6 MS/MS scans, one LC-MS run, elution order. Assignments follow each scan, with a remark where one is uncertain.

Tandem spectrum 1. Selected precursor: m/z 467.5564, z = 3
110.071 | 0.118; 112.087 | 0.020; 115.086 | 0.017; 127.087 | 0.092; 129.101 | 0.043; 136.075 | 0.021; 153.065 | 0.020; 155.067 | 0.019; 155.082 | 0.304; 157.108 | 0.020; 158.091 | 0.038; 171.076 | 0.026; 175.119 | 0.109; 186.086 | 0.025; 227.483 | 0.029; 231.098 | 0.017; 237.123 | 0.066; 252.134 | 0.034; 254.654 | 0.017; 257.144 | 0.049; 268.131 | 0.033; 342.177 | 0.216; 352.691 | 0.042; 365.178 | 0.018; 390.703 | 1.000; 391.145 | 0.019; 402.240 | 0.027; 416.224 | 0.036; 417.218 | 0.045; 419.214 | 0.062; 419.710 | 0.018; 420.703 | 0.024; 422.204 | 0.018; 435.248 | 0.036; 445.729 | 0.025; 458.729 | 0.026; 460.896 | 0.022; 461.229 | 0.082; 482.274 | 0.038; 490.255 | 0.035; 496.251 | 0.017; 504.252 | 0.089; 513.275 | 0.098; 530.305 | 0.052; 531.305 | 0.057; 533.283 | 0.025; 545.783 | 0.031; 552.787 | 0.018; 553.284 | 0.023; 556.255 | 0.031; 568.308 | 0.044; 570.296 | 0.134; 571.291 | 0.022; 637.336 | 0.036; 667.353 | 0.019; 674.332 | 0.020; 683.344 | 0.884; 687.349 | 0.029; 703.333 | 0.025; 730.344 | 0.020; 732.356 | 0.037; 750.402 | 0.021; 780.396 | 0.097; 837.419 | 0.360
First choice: KAAFSSASM[+15.9949]SGGAGR
Posterior probability: 0.60
What each peak is:
| m/z | ion |
|---|---|
| 112.087 | imm R-NH3 |
| 127.087 | b(3)-H2O²⁺ |
| 157.108 | y(1)-H2O |
| 158.091 | y(1)-NH3 |
| 175.119 | y(1) |
| 417.218 | y(5) |
| 504.252 | y(6) |
| 732.356 | b(8)-H2O |

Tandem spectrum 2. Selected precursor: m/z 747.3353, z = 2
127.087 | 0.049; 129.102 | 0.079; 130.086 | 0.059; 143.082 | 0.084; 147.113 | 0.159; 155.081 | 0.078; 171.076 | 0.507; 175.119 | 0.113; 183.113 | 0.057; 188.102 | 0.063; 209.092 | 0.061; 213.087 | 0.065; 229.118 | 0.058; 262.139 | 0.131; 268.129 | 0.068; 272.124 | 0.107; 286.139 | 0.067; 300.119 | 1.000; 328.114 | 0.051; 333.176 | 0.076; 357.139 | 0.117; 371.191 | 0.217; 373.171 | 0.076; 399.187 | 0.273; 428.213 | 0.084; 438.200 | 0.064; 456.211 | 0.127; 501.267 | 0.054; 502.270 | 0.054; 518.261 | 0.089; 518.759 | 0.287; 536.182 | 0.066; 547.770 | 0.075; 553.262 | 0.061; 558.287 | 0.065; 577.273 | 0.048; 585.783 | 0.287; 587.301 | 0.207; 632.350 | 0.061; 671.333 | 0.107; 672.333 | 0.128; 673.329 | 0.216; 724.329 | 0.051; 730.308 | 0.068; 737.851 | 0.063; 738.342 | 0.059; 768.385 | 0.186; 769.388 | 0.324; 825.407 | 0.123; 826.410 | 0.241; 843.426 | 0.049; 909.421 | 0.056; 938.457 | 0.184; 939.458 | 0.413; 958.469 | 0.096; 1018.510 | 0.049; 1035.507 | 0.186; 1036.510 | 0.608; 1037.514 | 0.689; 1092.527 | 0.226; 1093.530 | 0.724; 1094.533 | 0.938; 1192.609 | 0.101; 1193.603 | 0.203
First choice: [-17.0265]-QPDPDENKPVEDK
Posterior probability: 0.90
What each peak is:
| m/z | ion |
|---|---|
| 129.102 | y(1)-H2O |
| 130.086 | y(1)-NH3 |
| 147.113 | y(1) |
| 209.092 | b(2) |
| 262.139 | y(2) |
| 373.171 | y(3)-H2O |
| 577.273 | y(10)-NH3²⁺ |
| 585.783 | y(10)²⁺ |
| 587.301 | y(5) |
| 738.342 | precursor-H2O²⁺ |

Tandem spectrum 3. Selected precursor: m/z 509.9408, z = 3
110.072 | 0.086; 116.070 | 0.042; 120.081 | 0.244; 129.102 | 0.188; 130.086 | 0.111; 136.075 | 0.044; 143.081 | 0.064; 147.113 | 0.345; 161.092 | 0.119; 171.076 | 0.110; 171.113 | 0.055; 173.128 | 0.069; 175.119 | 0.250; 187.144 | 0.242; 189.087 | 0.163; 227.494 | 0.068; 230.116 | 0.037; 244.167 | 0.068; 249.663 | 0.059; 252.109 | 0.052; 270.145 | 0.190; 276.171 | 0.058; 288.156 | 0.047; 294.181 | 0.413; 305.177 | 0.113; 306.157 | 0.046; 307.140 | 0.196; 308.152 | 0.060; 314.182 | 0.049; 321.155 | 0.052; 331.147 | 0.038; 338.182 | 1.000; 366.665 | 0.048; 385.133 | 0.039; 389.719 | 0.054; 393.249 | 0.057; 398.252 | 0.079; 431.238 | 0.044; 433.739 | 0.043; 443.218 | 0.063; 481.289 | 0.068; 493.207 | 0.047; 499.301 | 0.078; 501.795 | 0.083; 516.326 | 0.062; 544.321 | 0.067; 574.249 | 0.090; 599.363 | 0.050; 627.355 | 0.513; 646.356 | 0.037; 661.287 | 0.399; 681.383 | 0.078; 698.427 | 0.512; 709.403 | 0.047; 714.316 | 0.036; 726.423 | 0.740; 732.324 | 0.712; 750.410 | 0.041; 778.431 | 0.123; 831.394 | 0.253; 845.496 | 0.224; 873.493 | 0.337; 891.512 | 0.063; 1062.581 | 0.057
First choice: TINHGNLPHLQQR
Posterior probability: 0.90
What each peak is:
| m/z | ion |
|---|---|
| 110.072 | imm H |
| 175.119 | y(1) |
| 187.144 | a(2) |
| 389.719 | y(6)²⁺ |
| 431.238 | y(3) |
| 544.321 | y(4) |
| 681.383 | y(5) |
| 778.431 | y(6) |
| 891.512 | y(7) |
| 1062.581 | y(9) |
Further peaks fit a co-eluting peptide: RLQTQVFK (2+, m/z 510.31): y(1) 147.113, y(2) 294.181, y(3) 393.249, b(3) 398.252, b(4) 499.301, b(5) 627.355, b(6) 726.423, y(6) 750.410, b(7) 873.493

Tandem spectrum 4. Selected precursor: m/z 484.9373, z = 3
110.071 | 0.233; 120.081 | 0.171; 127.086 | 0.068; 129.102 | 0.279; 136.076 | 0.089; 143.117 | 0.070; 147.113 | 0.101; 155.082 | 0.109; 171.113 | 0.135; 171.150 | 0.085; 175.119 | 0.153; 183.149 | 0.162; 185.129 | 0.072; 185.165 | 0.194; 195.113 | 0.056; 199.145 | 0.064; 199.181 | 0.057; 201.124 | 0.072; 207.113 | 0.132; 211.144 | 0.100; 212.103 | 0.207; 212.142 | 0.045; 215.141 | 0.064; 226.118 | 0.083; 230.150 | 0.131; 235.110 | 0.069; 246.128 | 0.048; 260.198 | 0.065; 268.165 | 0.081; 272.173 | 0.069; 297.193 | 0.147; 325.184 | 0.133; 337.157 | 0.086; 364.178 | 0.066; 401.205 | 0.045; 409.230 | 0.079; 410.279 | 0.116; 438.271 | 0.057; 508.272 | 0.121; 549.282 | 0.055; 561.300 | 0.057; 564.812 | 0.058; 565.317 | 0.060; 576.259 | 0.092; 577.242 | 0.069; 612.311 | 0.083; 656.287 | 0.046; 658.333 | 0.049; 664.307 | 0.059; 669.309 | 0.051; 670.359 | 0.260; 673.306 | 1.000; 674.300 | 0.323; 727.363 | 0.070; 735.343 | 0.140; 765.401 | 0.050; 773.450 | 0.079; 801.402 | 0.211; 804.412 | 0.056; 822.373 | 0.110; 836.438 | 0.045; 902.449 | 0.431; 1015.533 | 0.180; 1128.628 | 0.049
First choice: IGGPLLTKPGSC[+57.0215]PR
Posterior probability: 0.99
What each peak is:
| m/z | ion |
|---|---|
| 127.086 | internal-GP-CO |
| 143.117 | a(2) |
| 155.082 | internal-GP |
| 171.113 | b(2) |
| 175.119 | y(1) |
| 183.149 | internal-PL-CO |
| 211.144 | internal-PL |
| 212.103 | internal-GGP |
| 215.141 | internal-LT |
| 230.150 | internal-TK |
| 268.165 | internal-GPL |
| 272.173 | y(2) |
| 297.193 | a(4) |
| 325.184 | b(4) |
| 337.157 | y(6)²⁺ |
| 401.205 | y(7)²⁺ |
| 409.230 | y(11)³⁺ |
| 438.271 | b(5) |
| 508.272 | y(9)²⁺ |
| 564.812 | y(10)²⁺ |
| 565.317 | y(10)²⁺ iso1 |
| 576.259 | y(5) |
| 656.287 | y(6)-NH3 |
| 670.359 | y(13)²⁺ |
| 673.306 | y(6) |
| 801.402 | y(7) |
| 902.449 | y(8) |
| 1015.533 | y(9) |
| 1128.628 | y(10) |

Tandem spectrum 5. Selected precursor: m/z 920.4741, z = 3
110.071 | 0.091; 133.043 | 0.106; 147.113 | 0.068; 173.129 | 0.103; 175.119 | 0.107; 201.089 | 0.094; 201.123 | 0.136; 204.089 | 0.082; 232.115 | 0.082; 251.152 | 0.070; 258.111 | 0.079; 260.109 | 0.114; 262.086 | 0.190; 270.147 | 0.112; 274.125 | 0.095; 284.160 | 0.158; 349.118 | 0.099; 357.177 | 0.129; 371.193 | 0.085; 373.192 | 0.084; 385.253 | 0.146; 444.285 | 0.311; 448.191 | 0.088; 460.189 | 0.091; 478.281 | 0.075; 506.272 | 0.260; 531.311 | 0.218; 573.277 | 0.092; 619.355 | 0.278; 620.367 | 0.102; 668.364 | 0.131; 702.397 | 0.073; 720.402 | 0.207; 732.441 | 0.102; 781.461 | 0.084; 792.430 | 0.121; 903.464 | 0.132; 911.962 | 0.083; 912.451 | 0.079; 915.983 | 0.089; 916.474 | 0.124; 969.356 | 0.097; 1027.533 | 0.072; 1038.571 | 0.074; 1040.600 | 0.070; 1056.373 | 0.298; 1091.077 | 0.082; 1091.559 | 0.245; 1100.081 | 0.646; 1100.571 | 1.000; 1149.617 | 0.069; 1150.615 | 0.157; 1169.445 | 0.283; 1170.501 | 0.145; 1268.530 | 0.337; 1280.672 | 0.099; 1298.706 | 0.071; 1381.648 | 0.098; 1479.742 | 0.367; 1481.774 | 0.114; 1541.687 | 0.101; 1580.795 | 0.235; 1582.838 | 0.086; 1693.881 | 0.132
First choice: ISTC[+57.0215]VPGTLHITPNTEQELHSPTVK
Posterior probability: 0.99
What each peak is:
| m/z | ion |
|---|---|
| 110.071 | imm H |
| 133.043 | imm C(cam) |
| 147.113 | y(1) |
| 173.129 | a(2) |
| 201.123 | b(2) |
| 284.160 | b(3)-H2O |
| 349.118 | internal-STC[+57.0215] |
| 371.193 | internal-QEL |
| 444.285 | y(4) |
| 448.191 | internal-STC[+57.0215]V |
| 506.272 | internal-PGTLH |
| 531.311 | y(5) |
| 619.355 | internal-PGTLHI |
| 668.364 | y(6) |
| 781.461 | y(7) |
| 915.983 | y(16)²⁺ |
| 1038.571 | y(9) |
| 1091.077 | y(20)-H2O²⁺ |
| 1091.559 | y(20)-NH3²⁺ |
| 1100.081 | y(20)²⁺ |
| 1149.617 | y(21)²⁺ |
| 1280.672 | b(12) |
| 1479.742 | y(13) |
| 1580.795 | y(14) |
| 1693.881 | y(15) |

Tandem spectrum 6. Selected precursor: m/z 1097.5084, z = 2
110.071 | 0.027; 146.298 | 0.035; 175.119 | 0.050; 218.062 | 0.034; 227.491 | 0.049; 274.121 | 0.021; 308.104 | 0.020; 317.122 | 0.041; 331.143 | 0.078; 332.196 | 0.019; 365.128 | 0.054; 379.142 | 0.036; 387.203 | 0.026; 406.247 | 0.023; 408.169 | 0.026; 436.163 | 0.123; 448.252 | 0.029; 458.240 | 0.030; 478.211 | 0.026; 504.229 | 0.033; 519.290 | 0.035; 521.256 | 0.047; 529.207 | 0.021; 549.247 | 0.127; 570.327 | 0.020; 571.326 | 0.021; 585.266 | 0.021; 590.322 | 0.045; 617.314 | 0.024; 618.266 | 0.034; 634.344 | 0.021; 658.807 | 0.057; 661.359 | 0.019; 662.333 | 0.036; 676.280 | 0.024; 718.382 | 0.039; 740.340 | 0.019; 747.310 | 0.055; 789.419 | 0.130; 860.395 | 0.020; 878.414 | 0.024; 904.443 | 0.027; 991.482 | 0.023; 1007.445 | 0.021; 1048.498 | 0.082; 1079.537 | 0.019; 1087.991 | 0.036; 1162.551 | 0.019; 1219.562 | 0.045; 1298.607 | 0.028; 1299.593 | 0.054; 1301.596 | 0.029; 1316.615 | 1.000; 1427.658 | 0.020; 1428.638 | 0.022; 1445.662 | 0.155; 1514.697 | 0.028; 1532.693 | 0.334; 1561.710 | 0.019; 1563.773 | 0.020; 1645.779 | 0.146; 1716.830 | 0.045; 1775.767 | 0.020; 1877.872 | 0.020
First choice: IGC[+57.0215]FALSEPGNGSDAGAAATTAR
Posterior probability: 0.99
What each peak is:
| m/z | ion |
|---|---|
| 175.119 | y(1) |
| 308.104 | internal-C[+57.0215]F |
| 331.143 | b(3) |
| 332.196 | internal-FAL |
| 365.128 | internal-GC[+57.0215]F |
| 379.142 | internal-C[+57.0215]FA |
| 436.163 | internal-GC[+57.0215]FA |
| 448.252 | y(4) |
| 478.211 | b(4) |
| 519.290 | y(5) |
| 521.256 | a(5) |
| 549.247 | b(5) |
| 590.322 | y(6) |
| 658.807 | y(15)²⁺ |
| 661.359 | y(7) |
| 662.333 | b(6) |
| 718.382 | y(8) |
| 789.419 | y(9) |
| 860.395 | b(8)-H2O |
| 878.414 | b(8) |
| 904.443 | y(10) |
| 991.482 | y(11) |
| 1048.498 | y(12) |
| 1162.551 | y(13) |
| 1219.562 | y(14) |
| 1298.607 | y(15)-H2O |
| 1299.593 | y(15)-NH3 |
| 1316.615 | y(15) |
| 1427.658 | y(16)-H2O |
| 1428.638 | y(16)-NH3 |
| 1445.662 | y(16) |
| 1514.697 | y(17)-H2O |
| 1532.693 | y(17) |
| 1645.779 | y(18) |
| 1716.830 | y(19) |

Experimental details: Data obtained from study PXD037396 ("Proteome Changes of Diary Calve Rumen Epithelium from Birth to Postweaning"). Sample source (organism): Bos taurus. The sample: strain: Holstein; material: rumen epithelium. Digestion enzyme: trypsin. For these measurements the instrument was Q Exactive HF and fragmentation was done by HCD.